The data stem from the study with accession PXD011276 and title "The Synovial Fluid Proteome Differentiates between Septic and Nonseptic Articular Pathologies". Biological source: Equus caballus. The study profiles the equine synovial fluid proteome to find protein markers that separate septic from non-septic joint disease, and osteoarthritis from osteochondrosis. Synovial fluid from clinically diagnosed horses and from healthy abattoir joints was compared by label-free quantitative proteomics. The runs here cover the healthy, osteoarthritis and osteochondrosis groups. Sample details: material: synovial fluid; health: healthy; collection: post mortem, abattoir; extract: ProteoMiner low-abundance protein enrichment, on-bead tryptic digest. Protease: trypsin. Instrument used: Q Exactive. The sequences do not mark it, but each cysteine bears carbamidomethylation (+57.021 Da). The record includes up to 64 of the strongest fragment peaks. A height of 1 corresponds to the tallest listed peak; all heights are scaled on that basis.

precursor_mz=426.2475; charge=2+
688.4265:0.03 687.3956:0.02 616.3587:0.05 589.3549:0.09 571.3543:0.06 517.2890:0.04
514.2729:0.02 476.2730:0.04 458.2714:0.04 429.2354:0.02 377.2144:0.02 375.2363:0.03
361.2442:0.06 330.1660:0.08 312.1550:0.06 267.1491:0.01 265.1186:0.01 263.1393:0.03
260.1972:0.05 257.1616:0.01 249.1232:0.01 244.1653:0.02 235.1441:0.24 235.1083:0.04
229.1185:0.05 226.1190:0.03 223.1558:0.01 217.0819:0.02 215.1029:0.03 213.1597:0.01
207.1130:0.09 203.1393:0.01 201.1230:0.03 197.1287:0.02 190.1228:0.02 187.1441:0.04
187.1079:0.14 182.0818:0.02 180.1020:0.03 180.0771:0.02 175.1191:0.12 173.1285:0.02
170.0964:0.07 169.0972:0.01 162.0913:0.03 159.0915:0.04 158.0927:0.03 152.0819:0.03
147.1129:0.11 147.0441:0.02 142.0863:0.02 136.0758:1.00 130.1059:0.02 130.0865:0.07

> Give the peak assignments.
mz,ion
147.1129,y1 +K
260.1972,y2 +L
361.2442,y3 +T
476.2730,y4 +D
589.3549,y5 +L
688.4265,y6 +V
263.1393,b2 +YV
130.0865,y1-NH3
235.1441,a2
201.1230,LD-CO internal
213.1597,VL internal
217.0819,DT internal
229.1185,LD internal
312.1550,LDT-H2O internal
330.1660,LDT internal
429.2354,VLDT internal
136.0758,immonium Y

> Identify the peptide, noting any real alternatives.
1) YVLDTLK (prob. 0.99)

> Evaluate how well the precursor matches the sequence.
The computed m/z is 426.2473; the error is therefore +0.5 ppm.

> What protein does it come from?
Bifunctional epoxide hydrolase 2 (EPHX2, F7C407), residues 168 to 174.

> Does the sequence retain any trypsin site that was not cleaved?
Missed cleavages: none.

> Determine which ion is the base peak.
At m/z 136.0758 the ion is immonium Y, which denotes the immonium ion of tyrosine.